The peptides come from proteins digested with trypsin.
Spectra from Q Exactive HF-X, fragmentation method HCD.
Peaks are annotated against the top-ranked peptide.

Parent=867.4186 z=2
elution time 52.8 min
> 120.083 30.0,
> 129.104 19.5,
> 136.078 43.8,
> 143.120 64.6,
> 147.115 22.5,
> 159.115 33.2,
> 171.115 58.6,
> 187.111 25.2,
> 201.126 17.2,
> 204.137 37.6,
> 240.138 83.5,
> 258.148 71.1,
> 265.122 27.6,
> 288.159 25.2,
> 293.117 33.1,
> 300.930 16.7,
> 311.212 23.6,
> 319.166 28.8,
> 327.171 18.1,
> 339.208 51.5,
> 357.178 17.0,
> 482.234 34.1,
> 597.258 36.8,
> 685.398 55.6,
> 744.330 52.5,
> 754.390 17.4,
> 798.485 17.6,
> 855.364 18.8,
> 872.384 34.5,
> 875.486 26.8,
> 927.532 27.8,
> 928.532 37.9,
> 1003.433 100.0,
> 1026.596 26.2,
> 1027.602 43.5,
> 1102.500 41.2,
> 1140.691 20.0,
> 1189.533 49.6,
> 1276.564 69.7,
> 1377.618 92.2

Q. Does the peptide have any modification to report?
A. No modification to report.

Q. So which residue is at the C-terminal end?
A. K, that is, lysine.

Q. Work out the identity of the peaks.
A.
1003.43	y8
1377.62	y12
240.14	b3-H2O
258.15	b3
1276.56	y11
143.12	a2
171.12	b2
744.33	y6
339.21	b4-H2O
1189.53	y10
136.08	imm(Y)
1102.50	y9
204.14	y2
597.26	y5
872.38	y7
482.23	y4
120.08	imm(F)
319.17	y3
187.11	y2-NH3
288.16	int. SVT
147.12	y1
129.10	y1-H2O
855.36	y7-NH3
201.13	int. IS

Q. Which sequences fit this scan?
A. GISVTSSVMQFDYDGK (secure)
Another precursor seems to contribute: YEGDQLVELPVENVK/2 at m/z 866.46, with b2 293.12, y6 685.40, y7 798.49, y8 927.53, y9 1026.60